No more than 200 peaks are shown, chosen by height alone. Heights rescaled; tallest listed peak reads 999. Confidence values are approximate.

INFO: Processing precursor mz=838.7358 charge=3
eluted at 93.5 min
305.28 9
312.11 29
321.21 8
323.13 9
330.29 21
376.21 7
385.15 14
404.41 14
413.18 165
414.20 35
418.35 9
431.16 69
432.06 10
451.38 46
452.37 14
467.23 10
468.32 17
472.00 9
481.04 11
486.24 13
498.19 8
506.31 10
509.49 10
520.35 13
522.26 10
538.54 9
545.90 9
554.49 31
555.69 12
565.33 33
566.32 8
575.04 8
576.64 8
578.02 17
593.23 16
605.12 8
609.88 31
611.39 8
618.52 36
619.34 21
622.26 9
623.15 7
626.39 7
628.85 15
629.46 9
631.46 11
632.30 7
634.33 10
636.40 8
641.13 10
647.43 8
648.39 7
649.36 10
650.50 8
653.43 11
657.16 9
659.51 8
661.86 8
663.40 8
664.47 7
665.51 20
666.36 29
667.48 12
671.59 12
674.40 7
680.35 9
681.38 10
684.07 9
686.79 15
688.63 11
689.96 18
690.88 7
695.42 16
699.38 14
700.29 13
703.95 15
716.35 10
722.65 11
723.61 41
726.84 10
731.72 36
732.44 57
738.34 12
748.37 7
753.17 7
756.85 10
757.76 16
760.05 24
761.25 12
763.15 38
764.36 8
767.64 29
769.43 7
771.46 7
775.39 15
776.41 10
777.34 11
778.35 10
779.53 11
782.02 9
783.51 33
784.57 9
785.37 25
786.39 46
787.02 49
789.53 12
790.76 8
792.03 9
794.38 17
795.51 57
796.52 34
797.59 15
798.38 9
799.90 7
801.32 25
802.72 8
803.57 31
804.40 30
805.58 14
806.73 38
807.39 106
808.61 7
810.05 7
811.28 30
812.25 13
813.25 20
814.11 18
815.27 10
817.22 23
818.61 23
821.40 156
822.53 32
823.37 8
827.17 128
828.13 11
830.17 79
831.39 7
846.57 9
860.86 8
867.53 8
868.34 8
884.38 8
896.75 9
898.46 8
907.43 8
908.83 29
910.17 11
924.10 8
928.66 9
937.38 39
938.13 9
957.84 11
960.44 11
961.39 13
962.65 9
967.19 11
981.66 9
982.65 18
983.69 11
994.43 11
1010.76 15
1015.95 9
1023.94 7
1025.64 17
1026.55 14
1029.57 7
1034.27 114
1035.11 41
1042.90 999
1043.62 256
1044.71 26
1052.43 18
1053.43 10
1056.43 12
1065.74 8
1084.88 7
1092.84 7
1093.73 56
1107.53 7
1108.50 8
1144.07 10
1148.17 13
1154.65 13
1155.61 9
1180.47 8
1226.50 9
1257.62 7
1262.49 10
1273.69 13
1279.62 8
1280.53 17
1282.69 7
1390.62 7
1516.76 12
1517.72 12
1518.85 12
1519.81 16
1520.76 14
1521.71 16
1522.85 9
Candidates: {"(ac)-ADTTPNGPQGAGAVQFM(ox)M(ox)TNK(tmtpro)": "99%"}
Molecular formula: C99[13C]7H169N27[15N]2O37S2
Share of listed intensity explained: 35%
Bond coverage: 9 of 20
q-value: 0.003
Precursor neutral mass: 2513.186 Da
Annotated peaks: 451.38 y1 | 565.33 y2 | 666.36 y3 | 554.49 y6^2 | 618.52 y7^2 | 767.64 y11^2 | 908.83 y14^2 | 1042.90 y17^2 | 330.29 b3 | 431.16 b4 | 795.51 y4-18 | 787.02 y12-18^2 | 312.11 b3-18 | 413.18 b4-18 | 414.20 b4-18 M+1 | 432.06 b4 M+1 | 452.37 y1 M+1 | 566.32 y2 M+1 | 667.48 y3 M+1

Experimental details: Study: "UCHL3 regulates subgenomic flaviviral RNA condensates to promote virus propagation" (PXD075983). Sampled organism(s): Homo sapiens. The sample: strain: HEK293; material: streptavidin pulldown of cell lysate; extract: biotinylated proteins (BASU proximity labelling, streptavidin enrichment); mixed conditions: ZIKV sfRNA-BoxB or control RNA motif, Zika virus or mock infection. Proteins were proteolysed with trypsin. Instrument: Q Exactive HF; fragmentation: CID. Expect fragment mass errors of up to 0.5 m/z.